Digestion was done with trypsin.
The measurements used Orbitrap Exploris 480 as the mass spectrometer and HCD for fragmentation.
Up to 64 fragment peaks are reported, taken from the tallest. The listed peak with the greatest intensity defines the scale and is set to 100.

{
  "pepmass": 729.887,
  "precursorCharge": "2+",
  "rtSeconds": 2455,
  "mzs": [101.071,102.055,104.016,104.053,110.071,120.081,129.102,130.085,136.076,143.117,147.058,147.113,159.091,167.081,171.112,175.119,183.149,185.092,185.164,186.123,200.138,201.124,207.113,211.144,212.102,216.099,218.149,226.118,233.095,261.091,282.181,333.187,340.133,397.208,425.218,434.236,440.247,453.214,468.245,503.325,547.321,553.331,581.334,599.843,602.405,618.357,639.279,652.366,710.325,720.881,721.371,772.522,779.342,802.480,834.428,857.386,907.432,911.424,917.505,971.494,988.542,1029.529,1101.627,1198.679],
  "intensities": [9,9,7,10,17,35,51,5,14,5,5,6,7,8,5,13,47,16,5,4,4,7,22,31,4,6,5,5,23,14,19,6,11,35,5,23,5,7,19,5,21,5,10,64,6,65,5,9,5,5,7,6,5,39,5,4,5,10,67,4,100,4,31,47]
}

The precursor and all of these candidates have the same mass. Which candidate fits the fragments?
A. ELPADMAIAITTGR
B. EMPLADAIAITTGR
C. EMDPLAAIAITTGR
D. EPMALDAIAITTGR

Select B (EMPLADAIAITTGR). In terms of matched b and y ions, the counts are 6 for A, 12 for B, 9 for C and 8 for D.

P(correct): 0.99
Ion assignments: a(1)+ at 102.055, imm M at 104.053, y(1)+ at 175.119, int(PL-CO) at 183.149, int(PL) at 211.144, a(2)+ at 233.095, b(2)+ at 261.091, int(PLA) at 282.181, y(3)+ at 333.187, b(3)-H2O+ at 340.133, int(PLAD) at 397.208, y(4)+ at 434.236, b(4)-H2O+ at 453.214, int(PLADA) at 468.245, y(5)+ at 547.321, int(PLADAI) at 581.334, y(12)++ at 599.843, y(6)+ at 618.357, b(6)-H2O+ at 639.279, b(7)-H2O+ at 710.325, p-H2O++ at 720.881, p-NH3++ at 721.371, y(8)+ at 802.480, y(9)+ at 917.505, y(10)+ at 988.542, y(11)+ at 1101.627, y(12)+ at 1198.679